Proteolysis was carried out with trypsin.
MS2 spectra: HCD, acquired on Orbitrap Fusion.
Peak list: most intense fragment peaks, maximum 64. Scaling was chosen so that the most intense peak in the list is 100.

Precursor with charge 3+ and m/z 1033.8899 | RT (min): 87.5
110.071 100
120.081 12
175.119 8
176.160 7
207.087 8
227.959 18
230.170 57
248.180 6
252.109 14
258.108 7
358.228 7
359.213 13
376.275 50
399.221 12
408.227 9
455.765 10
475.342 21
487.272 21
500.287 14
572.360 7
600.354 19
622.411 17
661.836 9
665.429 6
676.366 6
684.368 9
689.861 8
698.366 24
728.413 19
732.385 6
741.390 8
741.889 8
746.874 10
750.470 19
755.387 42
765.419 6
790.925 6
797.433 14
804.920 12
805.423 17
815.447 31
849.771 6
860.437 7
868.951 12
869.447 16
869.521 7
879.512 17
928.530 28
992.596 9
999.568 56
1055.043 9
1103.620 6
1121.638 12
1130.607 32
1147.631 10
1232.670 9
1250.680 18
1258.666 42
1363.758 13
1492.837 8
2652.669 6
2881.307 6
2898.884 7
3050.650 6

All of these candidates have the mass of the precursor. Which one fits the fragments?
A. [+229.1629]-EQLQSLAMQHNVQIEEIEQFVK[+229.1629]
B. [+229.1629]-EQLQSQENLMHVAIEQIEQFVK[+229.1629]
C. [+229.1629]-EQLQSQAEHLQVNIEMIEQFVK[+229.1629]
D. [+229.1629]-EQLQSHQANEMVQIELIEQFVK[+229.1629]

A: [+229.1629]-EQLQSLAMQHNVQIEEIEQFVK[+229.1629].

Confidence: firm, 99%
Peak identities:
immonium H 110.071
immonium F 120.081
cleaved tag 230.170
int HN 252.109
int EQ 258.108
b1+ 359.213
y1+ 376.275
y2+ 475.342
b2+ 487.272
a3+ 572.360
b3+ 600.354
y3+ 622.411
b10++ 698.366
b4+ 728.413
b11-NH3++ 746.874
y4+ 750.470
b11++ 755.387
b5-H2O+ 797.433
b12++ 804.920
b12++ isotope 805.423
b5+ 815.447
b13-NH3++ 860.437
b13++ 868.951
b13++ isotope 869.447
y5+ 879.512
b6+ 928.530
y6+ 992.596
b7+ 999.568
y7-H2O+ 1103.620
y7+ 1121.638
b8+ 1130.607
y8-H2O+ 1232.670
y8+ 1250.680
b9+ 1258.666
y9+ 1363.758